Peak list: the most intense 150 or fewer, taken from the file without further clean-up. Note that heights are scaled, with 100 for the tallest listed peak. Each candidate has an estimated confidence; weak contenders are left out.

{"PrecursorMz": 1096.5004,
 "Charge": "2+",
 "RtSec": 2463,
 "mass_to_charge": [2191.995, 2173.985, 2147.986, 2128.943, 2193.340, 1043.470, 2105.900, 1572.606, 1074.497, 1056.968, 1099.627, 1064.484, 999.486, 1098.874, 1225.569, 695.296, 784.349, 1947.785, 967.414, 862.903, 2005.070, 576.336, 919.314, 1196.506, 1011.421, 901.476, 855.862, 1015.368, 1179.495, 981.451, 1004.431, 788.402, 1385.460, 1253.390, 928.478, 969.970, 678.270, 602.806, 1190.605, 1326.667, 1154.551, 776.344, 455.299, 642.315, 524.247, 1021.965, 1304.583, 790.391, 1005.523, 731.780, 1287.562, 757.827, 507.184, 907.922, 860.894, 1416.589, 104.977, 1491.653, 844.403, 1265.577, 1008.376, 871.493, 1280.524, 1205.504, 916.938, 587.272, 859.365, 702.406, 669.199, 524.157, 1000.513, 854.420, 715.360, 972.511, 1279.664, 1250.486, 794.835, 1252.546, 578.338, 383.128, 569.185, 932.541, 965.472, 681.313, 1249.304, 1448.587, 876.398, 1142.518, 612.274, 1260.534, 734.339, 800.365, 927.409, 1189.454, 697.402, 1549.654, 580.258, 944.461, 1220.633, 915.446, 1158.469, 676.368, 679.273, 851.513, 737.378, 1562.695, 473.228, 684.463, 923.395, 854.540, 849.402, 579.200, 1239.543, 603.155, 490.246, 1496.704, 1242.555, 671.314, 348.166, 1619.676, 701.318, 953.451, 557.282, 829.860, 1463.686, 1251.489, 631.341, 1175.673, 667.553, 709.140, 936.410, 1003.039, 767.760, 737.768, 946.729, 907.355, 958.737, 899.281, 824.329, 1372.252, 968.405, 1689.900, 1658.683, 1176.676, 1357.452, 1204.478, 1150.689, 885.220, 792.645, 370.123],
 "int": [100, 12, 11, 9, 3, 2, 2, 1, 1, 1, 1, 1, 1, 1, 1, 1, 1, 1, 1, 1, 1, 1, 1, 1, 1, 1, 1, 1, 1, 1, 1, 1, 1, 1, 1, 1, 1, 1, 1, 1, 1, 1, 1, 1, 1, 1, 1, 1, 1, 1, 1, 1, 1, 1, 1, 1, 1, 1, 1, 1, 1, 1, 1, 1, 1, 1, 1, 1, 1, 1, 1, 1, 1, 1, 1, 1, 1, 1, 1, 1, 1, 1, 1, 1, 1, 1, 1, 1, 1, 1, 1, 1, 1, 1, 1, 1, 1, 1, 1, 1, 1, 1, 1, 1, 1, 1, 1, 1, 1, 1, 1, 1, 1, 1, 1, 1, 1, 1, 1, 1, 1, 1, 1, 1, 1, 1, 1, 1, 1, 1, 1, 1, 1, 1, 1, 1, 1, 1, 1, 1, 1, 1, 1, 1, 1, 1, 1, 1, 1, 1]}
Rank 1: TEELNKEVASNTEM[Oxidation]IQTSK plus an aluminium ion in place of three protons (+23.958 Da), site not determined
Certainty: toss-up, 40%
Peak identities:
| m/z | ion |
|---|---|
| 473.228 | b4 |
| 576.336 | y5 |
| 587.272 | b5 |
| 715.360 | b6 |
| 907.922 | y16-18^2+ |
| 916.938 | y16^2+ |
| 953.451 | y8 |
| 967.414 | b8 |
| 981.451 | y17^2+ |
| 1154.551 | y10 |
| 1225.569 | y11 |
| 1239.543 | b11 |
| 2191.995 | p |

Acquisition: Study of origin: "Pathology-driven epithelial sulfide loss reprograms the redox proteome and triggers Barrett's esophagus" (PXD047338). The sample was taken from Homo sapiens. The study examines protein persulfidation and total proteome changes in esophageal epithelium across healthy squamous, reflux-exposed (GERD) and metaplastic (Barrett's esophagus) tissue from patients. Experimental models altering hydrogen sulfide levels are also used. Sample conditions: material: esophageal biopsy. Cleavage enzyme: trypsin. Data were collected on timsTOF Pro 2.